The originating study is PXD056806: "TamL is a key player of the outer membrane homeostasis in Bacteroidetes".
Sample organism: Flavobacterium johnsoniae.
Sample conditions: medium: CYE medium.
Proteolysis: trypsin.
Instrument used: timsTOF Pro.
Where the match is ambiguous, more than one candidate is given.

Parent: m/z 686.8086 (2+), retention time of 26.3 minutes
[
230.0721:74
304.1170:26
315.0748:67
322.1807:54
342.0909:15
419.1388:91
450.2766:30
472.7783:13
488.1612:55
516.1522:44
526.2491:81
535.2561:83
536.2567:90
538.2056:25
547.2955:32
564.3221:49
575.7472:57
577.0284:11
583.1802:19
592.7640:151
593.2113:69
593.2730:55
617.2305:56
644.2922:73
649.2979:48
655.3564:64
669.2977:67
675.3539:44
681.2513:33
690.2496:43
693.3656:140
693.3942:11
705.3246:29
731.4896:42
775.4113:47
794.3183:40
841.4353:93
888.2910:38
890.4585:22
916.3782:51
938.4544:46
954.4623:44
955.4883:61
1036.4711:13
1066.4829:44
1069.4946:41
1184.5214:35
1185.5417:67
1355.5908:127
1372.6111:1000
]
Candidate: STDDNFENKFR (0.99)
Chemical formula: C58H85N17O22
Calculated monoisotopic mass: 1371.6055 Da
Mass error: -2.1 ppm
Bonds covered: 7 of 10
Taxon: Flavobacterium johnsoniae
Neutral mass: 1371.603 Da
Residues whose order the peaks leave open: S1-T2, N5-F6, F10-R11
Explained peaks: 304.1170 = b3 | 322.1807 = y2 | 419.1388 = b4 | 450.2766 = y3 | 516.1522 = b5-17 | 526.2491 = y8-18^2+ | 535.2561 = y8^2+ | 547.2955 = y4-17 | 564.3221 = y4 | 592.7640 = y9^2+ | 675.3539 = y5-18 | 693.3656 = y5 | 954.4623 = y7 | 1069.4946 = y8 | 1184.5214 = y9 | 1372.6111 = precursor